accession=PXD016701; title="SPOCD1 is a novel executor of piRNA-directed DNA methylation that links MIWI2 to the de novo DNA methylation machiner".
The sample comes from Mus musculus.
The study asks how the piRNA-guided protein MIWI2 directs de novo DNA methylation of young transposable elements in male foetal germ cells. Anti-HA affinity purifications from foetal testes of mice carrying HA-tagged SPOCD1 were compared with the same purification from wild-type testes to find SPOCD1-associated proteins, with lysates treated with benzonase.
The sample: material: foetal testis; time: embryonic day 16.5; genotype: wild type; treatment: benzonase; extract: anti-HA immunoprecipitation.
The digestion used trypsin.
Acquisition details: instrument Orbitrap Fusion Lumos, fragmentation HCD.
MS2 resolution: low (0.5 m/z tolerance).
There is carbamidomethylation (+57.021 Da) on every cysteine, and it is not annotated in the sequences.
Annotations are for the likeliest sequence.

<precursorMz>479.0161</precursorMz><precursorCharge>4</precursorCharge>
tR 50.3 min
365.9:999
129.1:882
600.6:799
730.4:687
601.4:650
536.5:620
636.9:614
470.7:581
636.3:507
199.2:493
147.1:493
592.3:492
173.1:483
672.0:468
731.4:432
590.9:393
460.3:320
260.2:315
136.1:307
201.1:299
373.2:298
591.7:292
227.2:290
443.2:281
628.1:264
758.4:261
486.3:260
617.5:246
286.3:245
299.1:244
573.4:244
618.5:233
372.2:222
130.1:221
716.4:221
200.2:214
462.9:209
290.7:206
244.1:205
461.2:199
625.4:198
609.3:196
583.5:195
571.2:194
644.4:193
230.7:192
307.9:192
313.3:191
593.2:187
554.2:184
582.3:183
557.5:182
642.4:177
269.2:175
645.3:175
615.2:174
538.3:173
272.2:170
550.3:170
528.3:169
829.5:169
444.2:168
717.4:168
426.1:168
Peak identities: y(1) at 147.1, y(2) at 260.2, y(3) at 373.2, y(4) at 486.3, y(5) at 573.4, y(6) at 644.4, y(7) at 758.4, y(10)^2+ at 536.5, y(11)^2+ at 600.6, y(12)^2+ at 636.3, y(13)^2+ at 672.0, b(4) at 443.2, b(5) at 571.2, b(5)^2+ at 286.3, b(6) at 642.4, y(1)-18 at 129.1, b(5)-17 at 554.2
Peptide candidates:
1) AKDQQAAEANKNASILLK: 99%
Modifications: none; Formula: C81H141N25O28; Theoretical neutral mass: 1912.0378 Da; Precursor mass error: -1.3 ppm; Backbone bonds with an ion: 12 of 17